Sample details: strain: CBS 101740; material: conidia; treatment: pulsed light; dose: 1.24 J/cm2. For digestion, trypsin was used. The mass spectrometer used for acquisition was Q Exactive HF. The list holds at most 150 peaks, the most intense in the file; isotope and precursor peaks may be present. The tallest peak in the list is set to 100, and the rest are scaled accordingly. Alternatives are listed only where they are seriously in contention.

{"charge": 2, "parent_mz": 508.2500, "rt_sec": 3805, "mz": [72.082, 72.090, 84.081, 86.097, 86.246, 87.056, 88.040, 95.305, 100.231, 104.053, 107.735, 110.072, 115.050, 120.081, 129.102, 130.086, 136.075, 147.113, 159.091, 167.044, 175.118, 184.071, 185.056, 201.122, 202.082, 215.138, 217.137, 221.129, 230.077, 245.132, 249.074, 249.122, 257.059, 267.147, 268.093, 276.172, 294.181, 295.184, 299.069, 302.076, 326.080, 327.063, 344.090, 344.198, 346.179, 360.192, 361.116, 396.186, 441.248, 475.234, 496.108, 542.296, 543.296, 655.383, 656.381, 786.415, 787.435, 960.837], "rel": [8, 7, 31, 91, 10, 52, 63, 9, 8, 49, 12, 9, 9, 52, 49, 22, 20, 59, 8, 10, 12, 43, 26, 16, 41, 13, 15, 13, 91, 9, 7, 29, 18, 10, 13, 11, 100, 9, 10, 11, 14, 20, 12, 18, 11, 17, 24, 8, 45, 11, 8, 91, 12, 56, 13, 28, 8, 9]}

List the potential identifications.
NDMITFFK
Estimated confidence: near certain, 99%

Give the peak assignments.
* 294.181 = y2
* 86.097 = imm(L/I)
* 230.077 = b2
* 542.296 = y4
* 88.040 = imm(D)
* 147.113 = y1
* 655.383 = y5
* 87.056 = a1
* 120.081 = imm(F)
* 129.102 = y1-H2O
* 104.053 = imm(M)
* 441.248 = y3
* 202.082 = a2
* 84.081 = imm(K-NH3)
* 249.122 = int TF
* 786.415 = y6
* 361.116 = b3
* 130.086 = y1-NH3
* 217.137 = int MI-CO
* 215.138 = int IT
* 221.129 = int TF-CO
* 656.381 = y5 iso1
* 543.296 = y4 iso1
* 344.090 = b3-NH3
* 276.172 = y2-H2O
* 346.179 = int MIT
* 245.132 = int MI
* 295.184 = y2 iso1

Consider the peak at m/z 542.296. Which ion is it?
m/z 542.296 = y4; the last 4 residues (TFFK), charge 1+.

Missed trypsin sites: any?
No site was missed.

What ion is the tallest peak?
The peak at m/z 294.181 is assigned to y2, which represents the last 2 residues (FK), charge 1+.

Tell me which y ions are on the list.
y1, y2, y3, y4, y5 and y6.